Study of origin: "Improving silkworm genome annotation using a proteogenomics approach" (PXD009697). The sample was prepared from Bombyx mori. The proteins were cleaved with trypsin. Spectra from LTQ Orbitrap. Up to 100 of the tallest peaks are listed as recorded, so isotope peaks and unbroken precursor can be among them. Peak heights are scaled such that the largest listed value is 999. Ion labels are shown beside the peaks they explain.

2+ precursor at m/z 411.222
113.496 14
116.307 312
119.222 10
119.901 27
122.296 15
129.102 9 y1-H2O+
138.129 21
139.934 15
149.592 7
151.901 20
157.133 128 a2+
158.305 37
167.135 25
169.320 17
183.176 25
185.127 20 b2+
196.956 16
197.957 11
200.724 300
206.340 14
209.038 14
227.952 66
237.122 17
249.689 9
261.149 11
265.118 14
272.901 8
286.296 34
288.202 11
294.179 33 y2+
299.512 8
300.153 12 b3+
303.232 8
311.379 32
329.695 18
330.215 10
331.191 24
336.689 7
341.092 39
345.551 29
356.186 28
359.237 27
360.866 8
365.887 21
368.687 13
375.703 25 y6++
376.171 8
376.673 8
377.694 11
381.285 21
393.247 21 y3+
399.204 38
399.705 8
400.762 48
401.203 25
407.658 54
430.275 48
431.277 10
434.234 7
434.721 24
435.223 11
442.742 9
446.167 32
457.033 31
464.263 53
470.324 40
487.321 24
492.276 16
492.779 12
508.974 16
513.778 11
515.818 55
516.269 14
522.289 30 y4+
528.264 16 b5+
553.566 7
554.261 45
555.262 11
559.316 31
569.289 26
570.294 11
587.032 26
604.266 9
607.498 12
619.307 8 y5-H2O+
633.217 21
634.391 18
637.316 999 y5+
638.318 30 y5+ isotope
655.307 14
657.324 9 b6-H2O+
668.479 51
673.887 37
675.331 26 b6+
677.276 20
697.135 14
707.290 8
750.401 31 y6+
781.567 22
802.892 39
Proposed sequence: ALDEVFK
Posterior probability: 98%
Modifications: none
Molecular formula: C38H60N8O12
Backbone bonds with an ion: 6 of 6
Residues whose order the peaks leave open: none